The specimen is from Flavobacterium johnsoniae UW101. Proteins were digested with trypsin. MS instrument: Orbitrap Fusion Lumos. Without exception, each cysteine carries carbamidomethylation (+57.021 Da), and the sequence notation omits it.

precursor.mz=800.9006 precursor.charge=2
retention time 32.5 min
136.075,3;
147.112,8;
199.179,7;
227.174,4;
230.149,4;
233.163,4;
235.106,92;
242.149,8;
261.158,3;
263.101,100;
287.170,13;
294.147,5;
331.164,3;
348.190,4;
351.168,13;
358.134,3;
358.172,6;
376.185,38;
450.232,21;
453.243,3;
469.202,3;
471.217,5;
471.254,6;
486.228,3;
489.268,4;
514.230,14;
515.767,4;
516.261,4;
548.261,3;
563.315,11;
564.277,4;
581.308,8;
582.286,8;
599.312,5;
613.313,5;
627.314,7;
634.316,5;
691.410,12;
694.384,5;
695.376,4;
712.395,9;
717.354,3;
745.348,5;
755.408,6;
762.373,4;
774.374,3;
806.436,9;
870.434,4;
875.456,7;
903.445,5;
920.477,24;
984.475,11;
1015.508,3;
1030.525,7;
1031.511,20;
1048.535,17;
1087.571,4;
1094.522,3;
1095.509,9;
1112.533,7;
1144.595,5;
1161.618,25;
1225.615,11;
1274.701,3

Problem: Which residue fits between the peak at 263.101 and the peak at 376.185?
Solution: With a residue mass of 113.084, leucine or isoleucine (L/I) matches the gap of 113.084.

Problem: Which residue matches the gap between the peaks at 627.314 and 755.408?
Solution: The two peaks differ by 128.094; this matches lysine (K), residue mass 128.095.

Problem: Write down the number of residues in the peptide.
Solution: Residue count: 13.

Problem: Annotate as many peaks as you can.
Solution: y1 at 147.112, y2 at 294.147, y3 at 351.168, y4 at 514.230, y5 at 627.314, y6 at 755.408, y7 at 870.434, y8 at 984.475, y9 at 1112.533, y10 at 1225.615, y10^2+ at 613.313, b2 at 263.101, b3 at 376.185, b4 at 489.268, b9 at 1087.571, y2-CH4SO at 230.149, y3-CH4SO at 287.170, y4-CH4SO at 450.232, y5-CH4SO at 563.315, y6-CH4SO at 691.410, y7-CH4SO at 806.436, y8-CH4SO at 920.477, y9-CH4SO at 1048.535, y9-H2O at 1094.522, y9-NH3 at 1095.509, y9-NH3^2+ at 548.261, y10-CH4SO at 1161.618, y11-CH4SO at 1274.701, b3-H2O at 358.172, b4-H2O at 471.254, b5-H2O at 599.312, a2 at 235.106, a3 at 348.190, IL-CO internal at 199.179, IL internal at 227.174, FI-CO internal at 233.163, LQ internal at 242.149, FI internal at 261.158, QND internal at 358.134, LQND internal at 471.217, QNDK internal at 486.228, Imm-Y at 136.075

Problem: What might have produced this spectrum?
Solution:
1. DFILQNDKLYGM(ox)K (confidence 0.99)

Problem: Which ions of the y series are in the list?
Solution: y1, y2, y3, y4, y5, y6, y7, y8, y9 and y10.

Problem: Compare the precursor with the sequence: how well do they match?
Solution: Error in ppm: -6.3 (calculated m/z 800.9056).

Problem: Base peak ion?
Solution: At m/z 263.101 the ion is b2, which denotes the first 2 residues (DF), charge 1+.